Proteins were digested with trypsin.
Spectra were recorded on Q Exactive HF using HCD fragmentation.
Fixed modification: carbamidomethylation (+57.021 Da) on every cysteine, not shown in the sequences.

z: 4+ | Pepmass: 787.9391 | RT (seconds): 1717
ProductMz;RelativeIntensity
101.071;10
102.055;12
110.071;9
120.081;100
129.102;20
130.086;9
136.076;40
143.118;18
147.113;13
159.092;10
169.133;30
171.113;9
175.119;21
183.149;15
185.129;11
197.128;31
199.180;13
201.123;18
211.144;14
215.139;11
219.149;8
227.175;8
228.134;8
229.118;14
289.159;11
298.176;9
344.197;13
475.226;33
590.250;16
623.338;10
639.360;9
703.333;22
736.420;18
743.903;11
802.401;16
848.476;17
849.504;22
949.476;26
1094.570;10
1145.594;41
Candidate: IPSIIDPDGPGGRPLPLFESGAILLYLAEK
Assignment confidence: good
Molecular formula: C147H234N34O42 | Calculated monoisotopic mass: 3147.7220 Da | Share of listed intensity explained: 42% | Cleavages seen: 8 of 29 | Precursor neutral mass: 3147.727 Da
Matched peaks: y1+ at 147.113 | y5+ at 623.338 | y7+ at 849.504 | b2+ at 211.144 | b3+ at 298.176 | b6+ at 639.360 | b7+ at 736.420 | b17++ at 848.476 | y1-H2O+ at 129.102 | y1-NH3+ at 130.086 | a2+ at 183.149 | immonium E at 102.055 | immonium F at 120.081 | immonium Y at 136.076